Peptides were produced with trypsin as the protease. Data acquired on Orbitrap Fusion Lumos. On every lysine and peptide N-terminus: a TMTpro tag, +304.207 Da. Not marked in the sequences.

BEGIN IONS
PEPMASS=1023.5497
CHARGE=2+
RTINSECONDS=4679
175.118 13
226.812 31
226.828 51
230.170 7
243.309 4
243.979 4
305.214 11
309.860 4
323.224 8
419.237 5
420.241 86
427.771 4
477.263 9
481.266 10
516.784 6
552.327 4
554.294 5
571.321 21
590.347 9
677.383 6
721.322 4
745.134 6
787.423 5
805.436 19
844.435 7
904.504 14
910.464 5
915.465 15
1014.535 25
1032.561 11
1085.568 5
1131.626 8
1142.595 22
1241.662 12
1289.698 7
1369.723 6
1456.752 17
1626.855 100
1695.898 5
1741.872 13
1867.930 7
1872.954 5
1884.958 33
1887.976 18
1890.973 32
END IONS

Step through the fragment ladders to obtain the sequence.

The precursor's neutral mass is 2045.085 Da, given m/z 1023.5497 and charge 2+.

The y-ion series, read from the C-terminus, with a start of 19.018 (water plus a proton):
y1 175.118: +156.100 = R
y? 571.321: +396.203 = an unresolved gap
y? 844.435: +273.114 = possibly S + W (order not shown)
y? 915.465: +71.030 = A
y? 1014.535: +99.070 = V
y? 1085.568: +71.033 = A
y? 1142.595: +57.027 = G
y? 1241.662: +99.067 = V
y? 1369.723: +128.061 = Q
y? 1456.752: +87.029 = S
y? 1626.855: +170.103 = possibly A + V, or G + L/I (order not shown)
The whole peptide (MH+) lies 419.24 above the last y ion, matching tentatively D, after taking off the terminal +304.21

b fragments, read from the N-terminus, starting with one proton (1.007):
b1 420.241: +419.234 = tentatively D, after taking off the terminal +304.21
b2 477.263: +57.022 = G
b3 590.347: +113.084 = L/I
b4 677.383: +87.036 = S
b5 805.436: +128.053 = Q
b6 904.504: +99.068 = V
b? 1032.561: +128.057 = possibly Q, or A + G (order not shown)
b? 1131.626: +99.065 = V
b? 1289.698: +158.072 = possibly A + S, or G + T (order not shown)

From b 1289.698, y 844.435 and the neutral mass: 87.03 = S
From b 1289.698, y 571.321 and the neutral mass: 186.08 = W

The steps fix (419.234 Da)GLSQVGAVASW(396.203 Da)R, where a mass stands for residues that they leave open. I and L are not distinguished.

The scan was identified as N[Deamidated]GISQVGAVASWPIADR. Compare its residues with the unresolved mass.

[TMTpro]-N[Deamidated] weighs 419.234, for the gap of 419.234.
PIAD weighs 396.201, for the gap of 396.203.
Calculated mass 2045.087 Da; observed 2045.085 Da.

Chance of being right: 99%
Marked peaks: 175.118 is y(1), 571.321 is y(5), 844.435 is y(7), 915.465 is y(8), 1014.535 is y(9), 1085.568 is y(10), 1142.595 is y(11), 1241.662 is y(12), 1369.723 is y(13), 1456.752 is y(14), 1626.855 is y(16), 420.241 is b(1), 477.263 is b(2), 590.347 is b(3), 677.383 is b(4), 805.436 is b(5), 904.504 is b(6), 1032.561 is b(8), 1131.626 is b(9), 1289.698 is b(11), 554.294 is y(5)-NH3, 787.423 is b(5)-H2O, 305.214 is intact tag